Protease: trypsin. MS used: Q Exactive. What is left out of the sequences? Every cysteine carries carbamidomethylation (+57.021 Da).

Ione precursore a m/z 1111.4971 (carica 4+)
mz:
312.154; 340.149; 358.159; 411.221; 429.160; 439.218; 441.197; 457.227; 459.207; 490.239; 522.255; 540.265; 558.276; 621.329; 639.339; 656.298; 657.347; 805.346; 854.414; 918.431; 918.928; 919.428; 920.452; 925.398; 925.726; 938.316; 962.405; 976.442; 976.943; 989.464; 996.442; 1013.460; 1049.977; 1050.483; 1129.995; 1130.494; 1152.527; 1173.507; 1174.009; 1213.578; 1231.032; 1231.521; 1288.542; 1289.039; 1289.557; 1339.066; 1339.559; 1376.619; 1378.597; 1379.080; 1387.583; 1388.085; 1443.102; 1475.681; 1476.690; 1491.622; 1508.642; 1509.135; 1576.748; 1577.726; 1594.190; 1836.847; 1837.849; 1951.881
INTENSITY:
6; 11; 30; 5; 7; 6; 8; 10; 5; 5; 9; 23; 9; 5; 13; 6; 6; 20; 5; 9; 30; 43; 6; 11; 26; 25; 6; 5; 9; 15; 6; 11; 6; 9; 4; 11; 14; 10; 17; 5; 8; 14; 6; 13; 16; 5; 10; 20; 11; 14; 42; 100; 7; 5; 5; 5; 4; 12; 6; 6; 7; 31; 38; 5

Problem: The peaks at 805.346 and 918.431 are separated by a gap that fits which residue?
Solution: The peaks are 113.085 apart, matching leucine or isoleucine (L/I) with residue mass 113.084.

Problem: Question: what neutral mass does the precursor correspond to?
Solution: 4441.959 Da, i.e. (m/z − 1.00728) × 4.

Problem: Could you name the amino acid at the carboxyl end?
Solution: Arginine, R.

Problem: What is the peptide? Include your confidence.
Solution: EEVVTVGNSVDQGLNQPTDDSCFDPYTVSHYAIGEEWER
Est. probability: 0.99

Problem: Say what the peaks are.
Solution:
1388.09 y23^2 M+1
919.43 y15^2 M+1
1387.58 y23^2
1837.85 y15 M+1
1836.85 y15
918.93 y15^2
358.16 b3
925.73 y23^3 M+1
540.27 b5-H2O
1376.62 y11
805.35 y6
1174.01 y19^2 M+1
989.46 y8
1152.53 y9
1379.08 y23-NH3^2
1289.04 y21^2 M+1
639.34 b6-H2O
1509.14 y25^2 M+1
1130.49 y18^2 M+1
1378.60 y23-H2O^2
340.15 b3-H2O
925.40 y23^3
457.23 b4
1339.56 y22^2 M+1
1173.51 y19^2
558.28 b5
1050.48 y17^2 M+1
918.43 y7
976.94 y16^2 M+1
1231.03 y20^2
1443.10 y24-NH3^2
429.16 int. PTDD
1049.98 y17^2
1576.75 y13
1288.54 y21^2
657.35 b6
439.22 b4-H2O
1476.69 y12 M+1
1475.68 y12
490.24 y3
976.44 y16^2
1951.88 y16
1339.07 y22^2
1508.64 y25^2
1130.00 y18^2